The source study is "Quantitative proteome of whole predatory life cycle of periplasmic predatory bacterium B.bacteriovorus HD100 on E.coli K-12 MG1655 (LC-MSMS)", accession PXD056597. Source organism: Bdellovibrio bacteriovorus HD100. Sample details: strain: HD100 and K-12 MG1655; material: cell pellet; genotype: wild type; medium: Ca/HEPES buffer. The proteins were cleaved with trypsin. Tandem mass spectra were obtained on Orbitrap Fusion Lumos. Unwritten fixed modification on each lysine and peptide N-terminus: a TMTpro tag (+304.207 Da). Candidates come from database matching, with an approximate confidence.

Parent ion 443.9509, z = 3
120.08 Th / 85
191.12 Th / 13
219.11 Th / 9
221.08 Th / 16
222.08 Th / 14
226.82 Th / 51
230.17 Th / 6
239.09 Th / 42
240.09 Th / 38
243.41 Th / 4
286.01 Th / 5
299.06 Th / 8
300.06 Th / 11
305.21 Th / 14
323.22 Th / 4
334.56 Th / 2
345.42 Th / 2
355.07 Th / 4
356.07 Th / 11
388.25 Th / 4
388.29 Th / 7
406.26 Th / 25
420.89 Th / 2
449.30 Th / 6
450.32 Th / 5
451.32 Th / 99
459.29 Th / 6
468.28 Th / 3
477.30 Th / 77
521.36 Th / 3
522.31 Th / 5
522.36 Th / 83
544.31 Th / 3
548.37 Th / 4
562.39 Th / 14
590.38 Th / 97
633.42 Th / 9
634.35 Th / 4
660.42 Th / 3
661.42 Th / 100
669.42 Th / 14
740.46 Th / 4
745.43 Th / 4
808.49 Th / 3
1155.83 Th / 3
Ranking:
- TALAFAK: secure
Modified residues: only the fixed ones | Calculated mass: 1328.8313 Da | Error: -0.3 ppm | Share of listed intensity explained: 71% | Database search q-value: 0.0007 | Precursor neutral mass: 1328.831 Da | Stretches of unproven order: none
Annotation: imm(F) (120.08), int. AF-CO (191.12), int. AF (219.11), cleaved tag (305.21), b1 (406.26), a2 (449.30), y1 (451.32), b2-H2O (459.29), b2 (477.30), y2 (522.36), a3 (562.39), b3 (590.38), a4 (633.42), b4 (661.42), y3 (669.42), y4 (740.46), b5 (808.49)